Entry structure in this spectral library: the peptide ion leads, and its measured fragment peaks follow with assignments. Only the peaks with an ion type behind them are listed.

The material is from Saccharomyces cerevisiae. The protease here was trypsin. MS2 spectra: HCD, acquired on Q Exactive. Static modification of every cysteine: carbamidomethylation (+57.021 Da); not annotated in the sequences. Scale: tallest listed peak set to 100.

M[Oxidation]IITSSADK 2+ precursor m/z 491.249
74.061:32 "immonium T"
84.082:34 "immonium K-17"
86.097:100 "immonium L/I"
104.053:6 "immonium M"
129.103:48 "y1-18"
130.086:18 "y1-17"
147.114:41 "y1"
233.132:89 "a2"
261.125:16 "b2"
262.137:19 "y2"
333.176:7 "y3"
374.209:9 "b3"
459.252:45 "prec-64^2"
507.236:15 "y5"
608.290:34 "y6"
721.374:64 "y7"
Assignment confidence: 0.99

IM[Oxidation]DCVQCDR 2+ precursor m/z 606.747
86.097:100 "immonium L/I"
101.071:25 "immonium Q"
175.119:28 "y1"
261.128:31 "b2"
450.179:30 "y3"
578.239:51 "y4"
Assignment confidence: 0.99